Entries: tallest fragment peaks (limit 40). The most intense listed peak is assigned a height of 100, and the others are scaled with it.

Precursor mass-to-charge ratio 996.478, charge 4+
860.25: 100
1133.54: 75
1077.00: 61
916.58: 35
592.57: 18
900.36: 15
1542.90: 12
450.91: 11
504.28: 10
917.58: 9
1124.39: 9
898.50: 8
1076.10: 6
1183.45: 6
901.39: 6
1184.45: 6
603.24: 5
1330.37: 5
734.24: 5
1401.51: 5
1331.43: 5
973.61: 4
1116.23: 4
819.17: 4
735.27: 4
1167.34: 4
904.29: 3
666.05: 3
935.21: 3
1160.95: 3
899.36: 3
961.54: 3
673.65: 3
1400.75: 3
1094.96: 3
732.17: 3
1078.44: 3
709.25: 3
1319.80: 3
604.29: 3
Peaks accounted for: 450.91 y6++, 504.28 y2, 592.57 y8++, 603.24 y3, 604.29 y3 isotope, 673.65 y9++, 732.17 y4, 734.24 b4, 860.25 y12++, 898.50 b13++, 900.36 y6, 901.39 y6 isotope, 916.58 y13++, 1124.39 b17-H2O++ or b17-NH3++, 1167.34 b8, 1183.45 y8, 1184.45 y8 isotope, 1330.37 b9, 1331.43 b9 isotope
Match: (tmt)-EEFVSSQMYSTNYDQILPDC(cam)YPWPAEVQK(tmt) (0.90)
Formula: C174[13C]8H266N38[15N]2O56S2
Monoisotopic mass: 3981.8847 Da
Bond coverage: 12 of 28
From protein: NADP-dependent malic enzyme (Me1, P06801)
Measured neutral mass: 3981.883 Da

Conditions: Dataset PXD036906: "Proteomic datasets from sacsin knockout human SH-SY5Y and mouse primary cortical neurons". Sample origin: Mus musculus. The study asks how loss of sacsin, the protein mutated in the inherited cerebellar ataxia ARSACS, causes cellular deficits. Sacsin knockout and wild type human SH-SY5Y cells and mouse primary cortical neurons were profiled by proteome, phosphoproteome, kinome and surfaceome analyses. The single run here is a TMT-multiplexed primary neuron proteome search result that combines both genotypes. The protease used was trypsin. Fragmentation = CID. Fragment tolerance: 0.5 m/z.